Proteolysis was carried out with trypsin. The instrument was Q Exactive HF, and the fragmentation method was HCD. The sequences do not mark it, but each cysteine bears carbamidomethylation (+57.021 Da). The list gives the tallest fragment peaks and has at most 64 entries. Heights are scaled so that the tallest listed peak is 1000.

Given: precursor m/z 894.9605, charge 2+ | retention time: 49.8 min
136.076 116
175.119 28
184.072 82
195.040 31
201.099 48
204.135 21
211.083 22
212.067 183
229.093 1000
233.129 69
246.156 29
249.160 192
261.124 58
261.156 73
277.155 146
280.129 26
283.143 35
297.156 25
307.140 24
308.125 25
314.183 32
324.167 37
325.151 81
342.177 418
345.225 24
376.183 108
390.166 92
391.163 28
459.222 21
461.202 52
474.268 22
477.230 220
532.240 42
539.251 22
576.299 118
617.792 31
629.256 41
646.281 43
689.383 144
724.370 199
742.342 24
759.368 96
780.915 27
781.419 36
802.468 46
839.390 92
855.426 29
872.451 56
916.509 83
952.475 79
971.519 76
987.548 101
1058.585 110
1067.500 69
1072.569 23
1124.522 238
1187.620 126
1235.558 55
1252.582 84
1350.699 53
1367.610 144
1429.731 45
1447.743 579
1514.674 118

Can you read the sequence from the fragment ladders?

Neutral mass 1787.906 Da (precursor m/z 894.9605, 2+).

y series read C-terminus first; origin at water plus a proton (19.018):
y2 204.135: +185.117 = perhaps G + K (order unknown)
y3 261.156: +57.021 = G
y4 376.183: +115.027 = perhaps D
y5 477.230: +101.047 = T
y6 576.299: +99.069 = V
y7 689.383: +113.084 = L/I
y8 802.468: +113.085 = L/I
y9 916.509: +114.041 = N
y10 987.548: +71.039 = A
y11 1058.585: +71.037 = A
y12 1187.620: +129.035 = E
y13 1350.699: +163.079 = Y
y14 1447.743: +97.044 = P
What is left from the last y ion to MH+: 341.17 = a gap, not read here

Here is the b series, read from the N-terminus and starting from a proton (1.007):
b2 229.093: +228.086 = perhaps M + P, or N + N (order unknown)
b3 342.177: +113.084 = L/I

Reading, N- to C-terminus: [228.086 Da]LPYEAANLLVT[115.027 Da]G[185.117 Da] (unresolved stretches are given as masses). Read L as L or I.

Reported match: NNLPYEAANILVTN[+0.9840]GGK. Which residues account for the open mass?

228.086 = NN (calculated 228.086)
115.027 = N[+0.9840] (calculated 115.027)
185.117 = GK (calculated 185.116)
The whole peptide comes to 1787.905 Da, against 1787.906 measured.

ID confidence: high, 99%
Explained peaks:
imm. Y 136.076
a2 201.099
y2 204.135
b2-H2O 211.083
b2-NH3 212.067
b2 229.093
int(PY-CO) 233.129
int(PY) 261.124
y3 261.156
a3 314.183
b3-H2O 324.167
b3-NH3 325.151
b3 342.177
y4 376.183
int(PYE) 390.166
y5-H2O 459.222
int(PYEA) 461.202
y5 477.230
int(PYEAA) 532.240
y6 576.299
int(PYEAAN) 646.281
y7 689.383
y14²⁺ 724.370
y15²⁺ 780.915
y15²⁺+i 781.419
y8 802.468
y9 916.509
y10 987.548
y11 1058.585
y12 1187.620
y13 1350.699
y14-H2O 1429.731
y14 1447.743